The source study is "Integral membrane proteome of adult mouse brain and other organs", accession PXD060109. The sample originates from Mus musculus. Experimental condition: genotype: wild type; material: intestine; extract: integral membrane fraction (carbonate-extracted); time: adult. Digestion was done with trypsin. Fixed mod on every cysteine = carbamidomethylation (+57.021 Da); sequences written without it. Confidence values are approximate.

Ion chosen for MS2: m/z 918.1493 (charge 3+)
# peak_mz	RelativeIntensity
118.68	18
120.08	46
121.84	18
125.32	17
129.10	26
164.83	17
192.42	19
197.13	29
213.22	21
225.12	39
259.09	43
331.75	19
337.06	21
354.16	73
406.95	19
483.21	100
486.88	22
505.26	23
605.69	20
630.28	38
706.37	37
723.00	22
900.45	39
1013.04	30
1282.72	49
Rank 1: (fo)-PVEEFVAGWISGAVGLVLGHPFDTVK
Est. probability: 0.40
Also possible: nothing close
Peak assignments: 120.08 is imm. F; 129.10 is y1-H2O; 197.13 is a2; 225.12 is b2; 259.09 is internal-EE; 354.16 is b3; 483.21 is b4; 630.28 is b5; 706.37 is y6; 900.45 is y8; 1282.72 is y12